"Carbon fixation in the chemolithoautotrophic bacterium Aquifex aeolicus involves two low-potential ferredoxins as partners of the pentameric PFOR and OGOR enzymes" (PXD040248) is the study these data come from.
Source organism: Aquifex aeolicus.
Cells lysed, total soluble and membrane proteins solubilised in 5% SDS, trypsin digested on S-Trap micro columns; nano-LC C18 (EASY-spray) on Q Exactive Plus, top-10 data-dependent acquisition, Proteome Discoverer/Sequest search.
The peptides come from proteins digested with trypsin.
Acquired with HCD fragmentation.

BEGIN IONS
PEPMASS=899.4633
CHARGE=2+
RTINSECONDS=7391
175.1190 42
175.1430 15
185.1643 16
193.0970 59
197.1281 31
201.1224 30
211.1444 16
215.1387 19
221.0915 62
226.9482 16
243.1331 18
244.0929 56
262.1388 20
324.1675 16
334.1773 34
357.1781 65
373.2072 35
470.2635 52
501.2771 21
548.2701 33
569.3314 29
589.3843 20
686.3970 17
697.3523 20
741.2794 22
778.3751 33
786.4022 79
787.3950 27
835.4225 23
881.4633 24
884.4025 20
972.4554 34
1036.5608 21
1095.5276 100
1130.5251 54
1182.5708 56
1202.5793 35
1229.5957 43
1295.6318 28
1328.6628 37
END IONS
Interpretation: DGAILVVSAADGPMPQTR (confidence 0.99)
Elemental formula: C76H128N22O26S; Theoretical neutral mass: 1796.9091 Da; Precursor mass error: +1.6 ppm; Explained intensity: 39%; Bond coverage: 9 of 17; Protein's organism: Aquifex aeolicus; Order not shown by the fragments: D1-A3, S8-A9, A10-D11, G12-M14, P15-T17
Matched peaks: 175.1190 [y1]; 244.0929 [b3]; 357.1781 [b4]; 470.2635 [b5]; 501.2771 [y4]; 569.3314 [b6]; 786.4022 [y7]; 884.4025 [y8-NH3]; 972.4554 [y9]; 1130.5251 [y11]; 1229.5957 [y12]; 1328.6628 [y13]